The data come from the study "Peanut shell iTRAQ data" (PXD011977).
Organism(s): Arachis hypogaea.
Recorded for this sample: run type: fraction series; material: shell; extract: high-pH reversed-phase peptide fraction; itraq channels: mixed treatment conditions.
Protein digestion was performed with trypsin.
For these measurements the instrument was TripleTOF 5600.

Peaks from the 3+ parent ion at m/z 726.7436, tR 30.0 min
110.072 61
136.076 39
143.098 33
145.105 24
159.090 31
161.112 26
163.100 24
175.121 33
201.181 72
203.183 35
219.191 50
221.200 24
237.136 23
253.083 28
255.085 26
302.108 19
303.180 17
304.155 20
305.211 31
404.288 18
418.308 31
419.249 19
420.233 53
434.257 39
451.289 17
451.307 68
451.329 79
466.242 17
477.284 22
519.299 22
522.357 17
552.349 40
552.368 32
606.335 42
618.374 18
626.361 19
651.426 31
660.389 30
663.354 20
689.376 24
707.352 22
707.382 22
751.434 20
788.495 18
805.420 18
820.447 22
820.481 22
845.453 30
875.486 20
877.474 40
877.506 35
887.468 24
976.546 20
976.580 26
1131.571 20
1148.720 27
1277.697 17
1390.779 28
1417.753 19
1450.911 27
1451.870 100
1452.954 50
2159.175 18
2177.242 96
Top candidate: (+304.21)-DVSTIGVWDLHVTK(+304.21) - 0.99
Chemical formula: C85[13C]14H160N24[15N]2O28 | Calculated monoisotopic mass: 2177.2306 Da | Error: -9.9 ppm | Intensity explained: 28% | Neutral mass: 2177.209 Da
Ions assigned:
110.072 61 imm. H
136.076 39 unassigned
143.098 33 unassigned
145.105 24 unassigned
159.090 31 imm. W
161.112 26 unassigned
163.100 24 unassigned
175.121 33 unassigned
201.181 72 unassigned
203.183 35 unassigned
219.191 50 unassigned
221.200 24 unassigned
237.136 23 unassigned
253.083 28 unassigned
255.085 26 unassigned
302.108 19 unassigned
303.180 17 unassigned
304.155 20 unassigned
305.211 31 cleaved tag
404.288 18 unassigned
418.308 31 unassigned
419.249 19 unassigned
420.233 53 b1
434.257 39 unassigned
451.289 17 y5^2+
451.307 68 y1
451.329 79 unassigned
466.242 17 unassigned
477.284 22 unassigned
519.299 22 b2
522.357 17 unassigned
552.349 40 unassigned
552.368 32 y2
606.335 42 b3
618.374 18 unassigned
626.361 19 unassigned
651.426 31 y3
660.389 30 unassigned
663.354 20 unassigned
689.376 24 b4-H2O
707.352 22 unassigned
707.382 22 b4
751.434 20 unassigned
788.495 18 y4
805.420 18 unassigned
820.447 22 unassigned
820.481 22 b5
845.453 30 unassigned
875.486 20 unassigned
877.474 40 unassigned
877.506 35 b6
887.468 24 unassigned
976.546 20 b7
976.580 26 unassigned
1131.571 20 unassigned
1148.720 27 unassigned
1277.697 17 unassigned
1390.779 28 b10
1417.753 19 unassigned
1450.911 27 unassigned
1451.870 100 unassigned
1452.954 50 unassigned
2159.175 18 unassigned
2177.242 96 unassigned